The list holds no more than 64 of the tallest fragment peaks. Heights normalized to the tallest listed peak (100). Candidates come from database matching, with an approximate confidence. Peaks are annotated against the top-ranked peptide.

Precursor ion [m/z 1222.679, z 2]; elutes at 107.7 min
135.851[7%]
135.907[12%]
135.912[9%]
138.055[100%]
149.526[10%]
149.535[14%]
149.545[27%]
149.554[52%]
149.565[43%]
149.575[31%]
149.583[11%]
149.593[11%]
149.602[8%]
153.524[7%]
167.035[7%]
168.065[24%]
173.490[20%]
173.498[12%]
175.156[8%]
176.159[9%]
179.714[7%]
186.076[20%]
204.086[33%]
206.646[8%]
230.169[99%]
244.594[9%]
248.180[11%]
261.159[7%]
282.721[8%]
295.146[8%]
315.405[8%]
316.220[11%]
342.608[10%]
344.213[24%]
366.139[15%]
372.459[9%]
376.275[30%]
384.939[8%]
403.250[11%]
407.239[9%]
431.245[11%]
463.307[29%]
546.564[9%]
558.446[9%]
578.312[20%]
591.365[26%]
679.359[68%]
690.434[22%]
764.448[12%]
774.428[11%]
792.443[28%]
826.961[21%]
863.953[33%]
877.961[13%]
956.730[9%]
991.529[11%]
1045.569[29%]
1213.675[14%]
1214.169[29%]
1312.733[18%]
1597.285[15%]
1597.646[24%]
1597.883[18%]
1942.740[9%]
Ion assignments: y1 +K(tmt) 376.275; y2 +S 463.307; y4 +GA 591.365; y5 +V 690.434; y8 +PEE 1045.569; y11 +PGI 1312.733; y14²⁺ +PSR 826.961; b1 +(tmt)-N 344.213; b2 +S 431.245; b3 +F 578.312; b4 +T 679.359; b5 +I 792.443; b14²⁺ 877.961; b17²⁺ +VGA 991.529; b5-H2O 774.428; a1 316.220; a2 403.250; a5 764.448; p-H2O²⁺ 1213.675; p-NH3²⁺ 1214.169; intact tag 230.169
ID: (tmt)-NSFTIPSRPGIPEEVGASK(tmt), 99%
Theoretical neutral mass: 2443.3477 Da
Backbone bonds with an ion: 11 of 18
Observed mass: 2443.343 Da
Residues the ladder does not order: P6-R8, P9-I11, P12-E14, G16-A17

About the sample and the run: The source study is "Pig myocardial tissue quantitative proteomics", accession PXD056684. The sample was taken from Sus scrofa domesticus. The sample: strain: Large White; material: myocardial tissue. Cleavage enzyme: trypsin. The measurements used Orbitrap Fusion as the mass spectrometer and HCD for fragmentation.